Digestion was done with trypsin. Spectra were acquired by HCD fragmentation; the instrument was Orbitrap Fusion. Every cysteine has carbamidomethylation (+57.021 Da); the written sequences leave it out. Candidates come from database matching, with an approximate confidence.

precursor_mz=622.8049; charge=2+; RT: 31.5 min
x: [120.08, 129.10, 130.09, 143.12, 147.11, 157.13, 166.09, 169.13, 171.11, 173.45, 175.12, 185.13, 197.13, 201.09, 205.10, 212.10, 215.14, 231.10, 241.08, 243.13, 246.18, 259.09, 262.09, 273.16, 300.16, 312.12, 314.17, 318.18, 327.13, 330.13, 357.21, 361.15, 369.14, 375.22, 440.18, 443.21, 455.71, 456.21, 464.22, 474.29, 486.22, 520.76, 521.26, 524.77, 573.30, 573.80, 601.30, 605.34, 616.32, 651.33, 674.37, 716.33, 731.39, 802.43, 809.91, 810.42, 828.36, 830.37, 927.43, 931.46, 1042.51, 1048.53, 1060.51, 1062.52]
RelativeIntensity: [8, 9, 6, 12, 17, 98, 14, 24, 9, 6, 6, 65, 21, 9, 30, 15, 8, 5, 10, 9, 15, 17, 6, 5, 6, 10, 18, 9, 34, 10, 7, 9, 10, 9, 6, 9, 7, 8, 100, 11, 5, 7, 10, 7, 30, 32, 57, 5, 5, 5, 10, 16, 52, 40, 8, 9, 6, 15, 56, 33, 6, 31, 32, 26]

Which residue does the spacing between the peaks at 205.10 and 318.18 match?
Between the peaks lies a gap of 113.08, matching leucine or isoleucine (L/I), for which the residue mass is 113.08.

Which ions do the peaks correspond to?
175.12  y1
601.30  y6
716.33  y7
830.37  y8
927.43  y9
464.22  y9(2+)
520.76  y10(2+)
205.10  b2
318.18  b3
455.71  y9-NH3(2+)
327.13  internal-PND
120.08  imm(F)

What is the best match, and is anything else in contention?
1. FGLPNDPTNGGR - 99%
Probably co-isolated: ALEEAGAEVEVK/2 at m/z 622.82, with y1 147.11, b2 185.13, y2 246.18, b3 314.17, y3 375.22, b4 443.21, y4 474.29, y6 674.37, y7 731.39, y8 802.43, y10 1060.51